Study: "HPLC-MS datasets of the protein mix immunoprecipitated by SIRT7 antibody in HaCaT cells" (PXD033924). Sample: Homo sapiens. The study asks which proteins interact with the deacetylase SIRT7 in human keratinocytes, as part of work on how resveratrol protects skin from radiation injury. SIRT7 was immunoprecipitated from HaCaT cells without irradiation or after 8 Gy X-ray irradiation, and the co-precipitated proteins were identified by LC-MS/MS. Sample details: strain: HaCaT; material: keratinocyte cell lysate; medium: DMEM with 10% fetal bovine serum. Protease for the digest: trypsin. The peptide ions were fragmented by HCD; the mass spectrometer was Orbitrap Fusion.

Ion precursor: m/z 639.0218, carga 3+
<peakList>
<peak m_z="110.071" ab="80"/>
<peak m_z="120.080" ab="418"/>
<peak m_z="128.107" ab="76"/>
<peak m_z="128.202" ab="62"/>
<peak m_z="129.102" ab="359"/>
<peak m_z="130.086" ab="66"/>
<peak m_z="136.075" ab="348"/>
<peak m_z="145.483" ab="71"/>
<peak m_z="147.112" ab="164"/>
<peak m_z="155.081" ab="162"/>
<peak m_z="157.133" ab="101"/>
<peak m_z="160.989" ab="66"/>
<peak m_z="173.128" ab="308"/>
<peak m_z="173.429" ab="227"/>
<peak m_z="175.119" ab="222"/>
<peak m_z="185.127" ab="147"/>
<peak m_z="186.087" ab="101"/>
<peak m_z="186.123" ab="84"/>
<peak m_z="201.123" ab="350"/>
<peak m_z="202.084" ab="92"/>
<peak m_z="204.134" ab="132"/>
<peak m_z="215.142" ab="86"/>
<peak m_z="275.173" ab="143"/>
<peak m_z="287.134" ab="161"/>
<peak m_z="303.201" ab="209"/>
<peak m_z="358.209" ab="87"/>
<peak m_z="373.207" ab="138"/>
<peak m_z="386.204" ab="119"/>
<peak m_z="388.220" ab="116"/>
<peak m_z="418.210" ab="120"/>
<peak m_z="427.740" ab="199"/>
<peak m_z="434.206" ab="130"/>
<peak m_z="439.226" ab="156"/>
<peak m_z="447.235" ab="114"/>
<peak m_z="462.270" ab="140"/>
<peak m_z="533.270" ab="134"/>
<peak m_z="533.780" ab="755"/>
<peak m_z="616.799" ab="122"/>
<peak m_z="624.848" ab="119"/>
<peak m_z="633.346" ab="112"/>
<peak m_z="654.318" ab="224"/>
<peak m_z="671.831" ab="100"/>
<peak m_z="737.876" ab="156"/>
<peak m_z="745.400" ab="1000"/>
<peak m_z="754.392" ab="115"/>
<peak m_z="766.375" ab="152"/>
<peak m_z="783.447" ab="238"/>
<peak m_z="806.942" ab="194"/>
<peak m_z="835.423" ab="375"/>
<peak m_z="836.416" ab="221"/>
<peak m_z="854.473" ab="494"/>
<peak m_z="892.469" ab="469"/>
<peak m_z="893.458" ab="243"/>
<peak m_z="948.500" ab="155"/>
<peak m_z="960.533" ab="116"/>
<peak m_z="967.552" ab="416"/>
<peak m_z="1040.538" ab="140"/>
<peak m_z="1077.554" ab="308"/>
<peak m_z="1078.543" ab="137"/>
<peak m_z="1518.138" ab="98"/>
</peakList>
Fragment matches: 147.112: y1, 204.134: y2, 303.201: y3, 835.423: y8, 418.210: y8^2+, 948.500: y9, 185.127: b2, 783.447: b7, 854.473: b8, 427.740: b8^2+, 967.552: b9, 806.942: b15^2+, 129.102: y1-H2O, 130.086: y1-NH3, 186.123: y2-H2O, 157.133: a2, 633.346: parent-NH3^3+
First choice: ALRAELEALLSSKDDVGK
Posterior probability: 90%
Other candidates: none close
Modifications: none | Intensity explained: 29% | Backbone bonds with an ion: 8 of 17 | From protein: Myosin-14 (MYH14, Q7Z406) | Residues: 1525-1542 | Precursor neutral mass: 1914.044 Da
Likely co-fragmented peptide: VTGQFPWSSLR, charge 2, m/z 639.33; its peaks: 175.119: y1, 201.123: b2, 386.204: b4, 462.270: y4, 533.270: b5, 745.400: y6, 892.469: y7, 1077.554: y9